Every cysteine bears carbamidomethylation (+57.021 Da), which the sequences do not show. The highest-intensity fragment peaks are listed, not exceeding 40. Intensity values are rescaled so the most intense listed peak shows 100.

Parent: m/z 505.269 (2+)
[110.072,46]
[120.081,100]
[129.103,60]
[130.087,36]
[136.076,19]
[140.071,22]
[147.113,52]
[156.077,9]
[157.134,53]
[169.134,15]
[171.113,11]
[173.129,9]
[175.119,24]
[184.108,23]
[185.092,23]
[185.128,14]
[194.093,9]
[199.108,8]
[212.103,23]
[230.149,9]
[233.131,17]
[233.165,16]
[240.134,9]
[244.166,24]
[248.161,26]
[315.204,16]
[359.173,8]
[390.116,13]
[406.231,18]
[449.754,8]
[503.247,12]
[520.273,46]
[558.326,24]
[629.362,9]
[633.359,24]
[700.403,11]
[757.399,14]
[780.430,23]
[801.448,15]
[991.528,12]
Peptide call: QTFINGTTK
How sure: confident, 99%
PTMs: none | Formula: C44H72N12O15 | Theoretical neutral mass: 1008.5240 Da | Matched intensity: 48% | Species: Spodoptera frugiperda | Neutral mass: 1008.523 Da
Ions assigned: 120.081: imm. F, 129.103: y1-H2O+, 130.087: y1-NH3+, 147.113: y1+, 212.103: b2-H2O+, 230.149: y2-H2O+, 248.161: y2+, 359.173: b3-H2O+, 406.231: y4+, 503.247: y5-NH3+, 520.273: y5+, 633.359: y6+, 780.430: y7+

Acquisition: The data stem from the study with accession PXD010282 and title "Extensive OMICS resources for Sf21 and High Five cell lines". Species listed for the study: Spodoptera frugiperda and Trichoplusia ni. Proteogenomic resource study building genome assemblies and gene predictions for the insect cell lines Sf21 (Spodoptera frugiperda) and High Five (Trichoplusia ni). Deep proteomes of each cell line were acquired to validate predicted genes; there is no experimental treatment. The sample: strain: Sf21; material: cells; extract: tryptic peptides, high pH reversed-phase prefractionated; method: MaxQuant Andromeda peak list, HCD FTMS. Proteolysis was carried out with trypsin. Where isotope peaks gave a fragment's charge, it was converted to its singly charged m/z.